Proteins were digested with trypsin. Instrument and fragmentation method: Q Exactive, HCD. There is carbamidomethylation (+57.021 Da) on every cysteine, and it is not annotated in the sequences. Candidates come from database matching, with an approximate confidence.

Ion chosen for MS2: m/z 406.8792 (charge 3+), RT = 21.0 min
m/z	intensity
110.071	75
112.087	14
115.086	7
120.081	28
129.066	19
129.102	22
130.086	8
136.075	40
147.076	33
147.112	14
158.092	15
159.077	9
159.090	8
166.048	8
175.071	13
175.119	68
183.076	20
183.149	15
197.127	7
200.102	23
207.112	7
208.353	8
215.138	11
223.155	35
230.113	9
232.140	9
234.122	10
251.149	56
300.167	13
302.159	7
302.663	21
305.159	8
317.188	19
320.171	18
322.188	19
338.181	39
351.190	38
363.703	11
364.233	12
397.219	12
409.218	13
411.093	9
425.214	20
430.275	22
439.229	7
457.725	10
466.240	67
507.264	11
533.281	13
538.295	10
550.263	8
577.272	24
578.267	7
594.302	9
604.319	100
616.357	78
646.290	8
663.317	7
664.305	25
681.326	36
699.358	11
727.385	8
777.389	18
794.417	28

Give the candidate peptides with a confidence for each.
SSLHISQGSFR (prob. 99%)

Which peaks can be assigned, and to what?
y1: 175.12
y2: 322.19
y3: 409.22
y4: 466.24
y5: 594.30
y6: 681.33
y7: 794.42
b2: 175.07
b4: 425.21
b5: 538.30
y1-NH3: 158.09
y2-NH3: 305.16
y5-NH3: 577.27
y6-H2O: 663.32
y6-NH3: 664.31
y7-NH3: 777.39
y8-NH3^2: 457.73
a2: 147.08
a4: 397.22
int SLH-H2O: 320.17
int SLH: 338.18
int LHI: 364.23
immonium H: 110.07
immonium R-NH3: 112.09
immonium F: 120.08

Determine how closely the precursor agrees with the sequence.
The theoretical m/z is 406.8790, which gives an error of +0.4 ppm.